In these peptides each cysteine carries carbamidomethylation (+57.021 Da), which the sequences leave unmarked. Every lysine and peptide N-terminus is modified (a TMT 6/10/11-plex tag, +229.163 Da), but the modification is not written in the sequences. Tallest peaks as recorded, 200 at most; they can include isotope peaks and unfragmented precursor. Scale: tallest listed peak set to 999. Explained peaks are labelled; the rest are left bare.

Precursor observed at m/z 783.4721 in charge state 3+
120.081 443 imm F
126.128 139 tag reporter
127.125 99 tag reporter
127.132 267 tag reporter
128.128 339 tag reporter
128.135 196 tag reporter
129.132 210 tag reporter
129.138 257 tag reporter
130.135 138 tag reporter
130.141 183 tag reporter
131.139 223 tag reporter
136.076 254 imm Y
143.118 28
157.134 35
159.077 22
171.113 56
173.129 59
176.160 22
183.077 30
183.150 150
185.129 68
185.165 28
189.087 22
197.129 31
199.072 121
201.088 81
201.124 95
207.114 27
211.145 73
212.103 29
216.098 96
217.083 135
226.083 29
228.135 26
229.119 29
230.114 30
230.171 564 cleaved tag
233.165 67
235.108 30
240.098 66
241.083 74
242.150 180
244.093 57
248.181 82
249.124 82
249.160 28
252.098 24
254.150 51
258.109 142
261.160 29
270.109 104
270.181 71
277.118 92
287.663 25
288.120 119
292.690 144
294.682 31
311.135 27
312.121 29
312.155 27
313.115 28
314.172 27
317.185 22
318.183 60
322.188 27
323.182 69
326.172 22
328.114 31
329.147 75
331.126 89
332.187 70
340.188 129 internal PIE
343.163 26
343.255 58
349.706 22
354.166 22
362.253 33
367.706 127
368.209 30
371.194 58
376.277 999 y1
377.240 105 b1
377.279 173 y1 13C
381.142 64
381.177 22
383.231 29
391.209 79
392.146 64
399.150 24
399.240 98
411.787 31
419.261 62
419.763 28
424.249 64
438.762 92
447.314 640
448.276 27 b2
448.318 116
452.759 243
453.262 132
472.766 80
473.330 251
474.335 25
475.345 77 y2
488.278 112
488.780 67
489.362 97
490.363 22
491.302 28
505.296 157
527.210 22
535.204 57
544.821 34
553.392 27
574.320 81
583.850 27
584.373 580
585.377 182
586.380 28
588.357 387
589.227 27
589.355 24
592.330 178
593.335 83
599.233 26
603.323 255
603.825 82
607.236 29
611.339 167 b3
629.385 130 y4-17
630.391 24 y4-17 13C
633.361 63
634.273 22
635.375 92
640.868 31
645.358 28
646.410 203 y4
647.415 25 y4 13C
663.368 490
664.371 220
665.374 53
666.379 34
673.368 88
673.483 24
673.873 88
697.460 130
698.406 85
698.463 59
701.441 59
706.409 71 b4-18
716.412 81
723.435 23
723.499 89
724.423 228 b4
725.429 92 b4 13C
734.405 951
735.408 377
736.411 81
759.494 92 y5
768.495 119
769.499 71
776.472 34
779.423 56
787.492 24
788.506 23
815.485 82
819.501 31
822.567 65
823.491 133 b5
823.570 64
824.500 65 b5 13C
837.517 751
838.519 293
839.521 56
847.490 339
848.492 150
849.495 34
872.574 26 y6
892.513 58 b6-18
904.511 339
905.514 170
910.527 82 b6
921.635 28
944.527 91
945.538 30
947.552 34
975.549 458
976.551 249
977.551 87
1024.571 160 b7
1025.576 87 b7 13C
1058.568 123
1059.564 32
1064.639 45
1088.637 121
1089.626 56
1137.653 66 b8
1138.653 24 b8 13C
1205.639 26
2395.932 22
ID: FAYLVSNIPIELLGNVK [99%]
Precursor mass error: +1.0 ppm
Share of listed intensity explained: 29%
Cleavages seen: 13 of 16
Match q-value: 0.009
Protein: Cytochrome P450 7B1 (CYP7B1, O75881)
Protein positions: 223-239
Protein's organism: Homo sapiens
Neutral mass: 2347.394 Da
Residues the ladder does not order: P9-E11, G14-N15

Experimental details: Taxonomy: Homo sapiens. The sample: material: lung tissue; clinical group: never-smoker lung adenocarcinoma without EGFR or ALK alteration; extract: tryptic peptides, high-pH reversed-phase fraction, global proteome; fraction: 7. Enzyme: trypsin. Instrument: Q Exactive, HCD.